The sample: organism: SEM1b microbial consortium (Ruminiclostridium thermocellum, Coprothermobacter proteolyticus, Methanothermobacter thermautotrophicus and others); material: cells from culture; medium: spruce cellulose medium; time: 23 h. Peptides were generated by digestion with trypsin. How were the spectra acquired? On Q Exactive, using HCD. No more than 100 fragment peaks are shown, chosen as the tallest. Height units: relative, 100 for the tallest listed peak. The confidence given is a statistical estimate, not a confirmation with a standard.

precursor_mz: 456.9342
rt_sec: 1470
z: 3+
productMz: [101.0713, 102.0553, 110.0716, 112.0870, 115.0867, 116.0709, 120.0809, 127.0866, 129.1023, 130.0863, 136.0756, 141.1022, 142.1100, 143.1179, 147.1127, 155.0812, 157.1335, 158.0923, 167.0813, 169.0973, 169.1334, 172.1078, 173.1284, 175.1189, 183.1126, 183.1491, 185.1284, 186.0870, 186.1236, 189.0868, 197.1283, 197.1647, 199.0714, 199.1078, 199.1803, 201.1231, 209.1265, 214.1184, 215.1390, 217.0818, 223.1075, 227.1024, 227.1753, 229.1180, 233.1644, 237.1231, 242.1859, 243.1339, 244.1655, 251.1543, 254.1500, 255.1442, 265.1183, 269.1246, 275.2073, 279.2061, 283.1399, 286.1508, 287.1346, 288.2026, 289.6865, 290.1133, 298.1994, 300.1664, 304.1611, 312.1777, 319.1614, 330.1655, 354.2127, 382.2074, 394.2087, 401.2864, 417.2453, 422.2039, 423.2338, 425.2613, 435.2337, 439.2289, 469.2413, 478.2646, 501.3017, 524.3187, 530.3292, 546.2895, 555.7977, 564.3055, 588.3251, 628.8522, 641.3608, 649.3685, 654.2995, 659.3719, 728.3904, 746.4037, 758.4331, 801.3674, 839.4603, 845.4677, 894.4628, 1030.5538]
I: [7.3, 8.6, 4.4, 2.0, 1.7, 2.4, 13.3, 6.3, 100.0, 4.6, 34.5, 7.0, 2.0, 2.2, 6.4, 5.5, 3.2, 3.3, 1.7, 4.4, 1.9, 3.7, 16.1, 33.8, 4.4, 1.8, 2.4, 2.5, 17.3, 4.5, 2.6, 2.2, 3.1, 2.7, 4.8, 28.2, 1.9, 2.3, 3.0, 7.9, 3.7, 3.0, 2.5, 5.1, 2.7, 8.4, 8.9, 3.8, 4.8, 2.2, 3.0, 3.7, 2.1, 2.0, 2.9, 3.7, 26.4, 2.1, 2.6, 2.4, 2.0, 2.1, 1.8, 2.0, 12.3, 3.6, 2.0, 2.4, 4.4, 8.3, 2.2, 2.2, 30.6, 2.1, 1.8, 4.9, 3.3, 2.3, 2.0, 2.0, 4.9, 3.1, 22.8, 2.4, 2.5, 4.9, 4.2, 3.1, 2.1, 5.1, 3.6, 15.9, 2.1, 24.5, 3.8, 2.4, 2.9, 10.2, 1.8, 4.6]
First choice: LKPGQVSEIIER
Confidence: 0.99
Alternative assignments: none
PTMs: none
Formula: C60H105N17O19
Theoretical neutral mass: 1367.7773 Da
Explained intensity: 37%
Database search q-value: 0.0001
From protein: peptidylprolyl isomerase (Cthe_3165, A3DK81)
Protein positions: 309-320
Organism: Acetivibrio thermocellus
Residues whose order the peaks leave open: L1-K2, G4-Q5
Peak annotations: 101.07 -> imm. Q, 102.06 -> imm. E, 112.09 -> imm. R-NH3, 158.09 -> y1-NH3, 175.12 -> y1, 209.13 -> y3^2, 242.19 -> b2, 254.15 -> b5-NH3^2, 283.14 -> int. PGQ, 286.15 -> y2-H2O, 287.13 -> y2-NH3, 304.16 -> y2, 330.17 -> int. SEI, 382.21 -> int. PGQV, 417.25 -> y3, 469.24 -> int. PGQVS, 478.26 -> y8-H2O^2, 524.32 -> b5, 530.33 -> y4, 555.80 -> y10-NH3^2, 564.31 -> y10^2, 641.36 -> y5-H2O, 659.37 -> y5, 728.39 -> y6-H2O, 746.40 -> y6, 839.46 -> b8, 845.47 -> y7, 1030.55 -> y9